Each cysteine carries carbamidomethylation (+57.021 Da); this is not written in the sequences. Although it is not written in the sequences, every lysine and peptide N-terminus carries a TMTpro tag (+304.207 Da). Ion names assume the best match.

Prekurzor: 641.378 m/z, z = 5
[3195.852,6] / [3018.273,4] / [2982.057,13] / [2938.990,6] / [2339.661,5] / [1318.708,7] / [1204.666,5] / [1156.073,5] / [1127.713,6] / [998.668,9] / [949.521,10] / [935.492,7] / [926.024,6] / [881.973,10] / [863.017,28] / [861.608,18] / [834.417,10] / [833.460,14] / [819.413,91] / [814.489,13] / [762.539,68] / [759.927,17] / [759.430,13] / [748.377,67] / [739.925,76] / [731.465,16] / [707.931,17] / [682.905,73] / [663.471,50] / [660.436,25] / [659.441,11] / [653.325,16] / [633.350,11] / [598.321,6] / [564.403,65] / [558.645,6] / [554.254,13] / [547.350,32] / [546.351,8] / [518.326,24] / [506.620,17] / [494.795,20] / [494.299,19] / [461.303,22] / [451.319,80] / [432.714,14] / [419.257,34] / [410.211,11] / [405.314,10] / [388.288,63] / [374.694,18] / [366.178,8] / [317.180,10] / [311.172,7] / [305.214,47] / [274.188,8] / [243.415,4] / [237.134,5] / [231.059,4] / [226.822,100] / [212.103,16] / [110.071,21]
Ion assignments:
451.32: y(1)
564.40: y(2)
663.47: y(3)
762.54: y(4)
861.61: y(5)
998.67: y(6)
1127.71: y(7)
707.93: y(10)(2+)
814.49: y(12)(2+)
863.02: y(13)(2+)
419.26: b(1)
518.33: b(2)
633.35: b(3)
748.38: b(4)
819.41: b(5)
682.91: b(7)(2+)
739.93: b(8)(2+)
212.10: int. NP
231.06: int. DD
237.13: int. HV
311.17: int. PNV
366.18: int. VEH
547.35: int. KN
598.32: int. PNVTSV
660.44: int. LKN
110.07: immonium H
305.21: intact tag
ID: NVDDALKNPNVTSVEHVVVLK
Estimated probability: 99%
Matched intensity: 63%
Cleavages seen: 16 of 20
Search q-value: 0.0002
Precursor neutral mass: 3201.854 Da
Residues whose order the peaks leave open: L6-K7, N10-V11, T12-V14

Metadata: The enzyme used for digestion was trypsin. Run on Orbitrap Fusion Lumos.